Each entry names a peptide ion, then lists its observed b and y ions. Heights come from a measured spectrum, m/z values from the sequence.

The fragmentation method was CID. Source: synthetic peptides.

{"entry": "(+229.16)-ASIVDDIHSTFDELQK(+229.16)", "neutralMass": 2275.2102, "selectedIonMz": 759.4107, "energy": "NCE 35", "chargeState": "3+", "mz": [376.276,388.239,501.323,504.334,540.798,584.314,600.392,617.418,634.838,667.351,708.372,715.419,723.893,746.461,765.885,781.407,830.446,861.488,886.949,943.530,944.996,950.978,1008.556,1080.589,1109.604,1196.636,1333.695], "abundance": [170,10,30,170,250,250,40,180,50,170,40,270,390,170,60,50,999,150,230,420,30,140,120,40,100,160,10], "label": ["y1","b2","b3","y2","b8^2+","b9^2+","b4","y3","b10^2+","y9^2+","b11^2+","b5","y10^2+","y4","b12^2+","y11^2+","b6","y5","b14^2+","b7","y14^2+","b15^2+","y6","b8","y7","y8","y9"]}

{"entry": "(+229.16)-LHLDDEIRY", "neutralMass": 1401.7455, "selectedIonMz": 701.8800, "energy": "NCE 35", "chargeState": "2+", "mz": [338.182,343.254,348.172,354.716,412.229,451.266,476.750,480.313,530.757,533.293,580.309,593.397,611.343,695.336,708.424,810.363,823.451,923.447,952.494,1060.506,1065.578], "abundance": [30,250,20,20,110,999,240,230,90,90,739,160,380,320,629,170,949,200,869,460,100], "label": ["y2","b1","y5^2+","b4^2+","b5^2+","y3","b6^2+","b2","y8^2+","b7^2+","y4","b3","b8^2+","y5","b4","y6","b5","y7","b6","y8","b7"]}

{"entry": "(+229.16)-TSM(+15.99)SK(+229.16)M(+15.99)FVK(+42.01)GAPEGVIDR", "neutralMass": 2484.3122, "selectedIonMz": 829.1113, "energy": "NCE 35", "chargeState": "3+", "mz": [505.291,559.320,652.317,701.877,785.415,786.930,815.441,850.959,856.452,899.486,913.474,964.007,1042.052,1083.579,1156.611,1182.648], "abundance": [10,40,10,20,70,999,20,30,10,10,50,30,10,30,50,10], "label": ["b5^2+","y5","b4","b8^2+","y7","b9^2+","b10^2+","b11^2+","y8","b12^2+","y9","b13^2+","b15^2+","y10","b6","y11"]}

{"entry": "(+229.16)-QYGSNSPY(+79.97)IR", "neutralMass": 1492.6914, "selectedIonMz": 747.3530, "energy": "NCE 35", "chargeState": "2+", "mz": [288.203,358.229,415.184,521.292,531.233,568.742,578.314,628.285,665.346,715.317,779.389,829.360,866.421,916.392,963.473,973.414,1136.477,1206.503,1319.587], "abundance": [50,829,10,509,80,50,340,929,280,999,789,190,989,270,30,529,649,120,440], "label": ["y2","b1","y6^2+","b2","y3","y9^2+","b3","y4","b4","y5","b5","y6","b6","y7","b7","y8","y9","b8","b9"]}

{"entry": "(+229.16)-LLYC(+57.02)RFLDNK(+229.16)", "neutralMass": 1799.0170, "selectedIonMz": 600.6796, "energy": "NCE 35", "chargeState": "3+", "mz": [343.254,376.276,456.338,468.270,490.319,511.303,541.805,591.319,605.346,619.402,655.860,672.850,712.882,718.430,729.392,779.432,865.498], "abundance": [40,30,50,90,509,10,30,20,30,60,999,30,40,40,120,20,40], "label": ["b1","y1","b2","b5^2+","y2","y6^2+","b6^2+","y7^2+","y3","b3","b8^2+","y8^2+","b9^2+","y4","y9^2+","b4","y5"]}

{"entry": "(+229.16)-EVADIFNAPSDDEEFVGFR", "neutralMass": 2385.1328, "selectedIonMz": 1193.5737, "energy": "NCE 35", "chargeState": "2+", "mz": [359.213,379.209,458.281,478.277,529.318,625.346,644.345,754.388,757.429,883.431,904.498,998.458,1018.541,1089.578,1113.485,1200.517,1273.663,1297.570,1368.607,1388.690,1482.650,1503.716,1629.718,1632.759,1742.802,1761.802,1857.829,1908.870,1928.866], "abundance": [90,30,130,20,120,130,999,100,350,450,250,450,390,639,40,20,10,829,290,200,280,240,440,50,549,80,100,30,140], "label": ["b1","y3","b2","y4","b3","y5","b4","y6","b5","y7","b6","y8","b7","b8","y9","y10","b10","y11","y12","b11","y13","b12","y14","b13","y15","b14","y16","b15","y17"]}

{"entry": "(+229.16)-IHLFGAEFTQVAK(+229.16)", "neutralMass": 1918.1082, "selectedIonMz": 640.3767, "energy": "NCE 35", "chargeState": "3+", "mz": [376.276,388.247,399.247,434.766,447.313,461.782,480.313,499.287,546.381,572.821,593.397,623.345,674.440,687.374,736.909,740.466,772.427,775.488,868.524,922.556,997.567,1144.635,1245.683], "abundance": [230,10,10,20,869,20,20,150,310,180,20,150,120,639,999,10,270,60,10,20,30,20,10], "label": ["y1","y5^2+","b5^2+","b6^2+","y2","y6^2+","b2","b7^2+","y3","b8^2+","b3","b9^2+","y4","b10^2+","b11^2+","b4","b12^2+","y5","b6","y6","b7","b8","b9"]}

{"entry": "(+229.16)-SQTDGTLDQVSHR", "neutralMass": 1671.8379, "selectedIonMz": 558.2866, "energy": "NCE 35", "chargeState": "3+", "mz": [175.119,200.109,249.643,312.178,313.672,317.202,371.186,399.210,427.728,445.261,478.251,498.278,506.762,546.308,564.276,614.799,626.337,661.335,718.357,741.364,749.870,819.405,854.448,932.489,955.496,1012.517,1047.516,1175.574,1361.675], "abundance": [80,10,20,140,20,30,140,859,210,180,90,759,589,480,10,30,380,609,250,999,80,579,180,150,20,30,150,50,10], "label": ["y1","y3^2+","y4^2+","y2","y5^2+","b1","y6^2+","y3","y7^2+","b2","y8^2+","y4","y9^2+","b3","y10^2+","y11^2+","y5","b4","b5","y6","b12^2+","b6","y7","b7","y8","y9","b8","b9","b11"]}

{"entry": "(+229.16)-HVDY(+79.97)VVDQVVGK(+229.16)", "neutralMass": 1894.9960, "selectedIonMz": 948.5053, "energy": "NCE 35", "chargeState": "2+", "mz": [367.229,376.276,433.297,466.298,487.298,532.366,536.832,569.263,581.324,631.434,633.292,658.347,715.860,732.360,759.493,760.871,765.394,824.354,874.520,923.423,973.588,1022.491,1072.656,1137.518,1265.577,1315.686,1364.645,1430.713,1463.713,1520.735,1529.781], "abundance": [180,490,589,250,20,490,20,30,909,160,50,30,20,80,929,410,20,240,400,310,240,230,160,999,140,559,260,240,230,160,110], "label": ["b1","y1","y2","b2","y7^2+","y3","y8^2+","b7^2+","b3","y4","b8^2+","y9^2+","y10^2+","b10^2+","y5","b11^2+","y11^2+","b4","y6","b5","y7","b6","y8","b7","b8","y9","b9","y10","b10","b11","y11"]}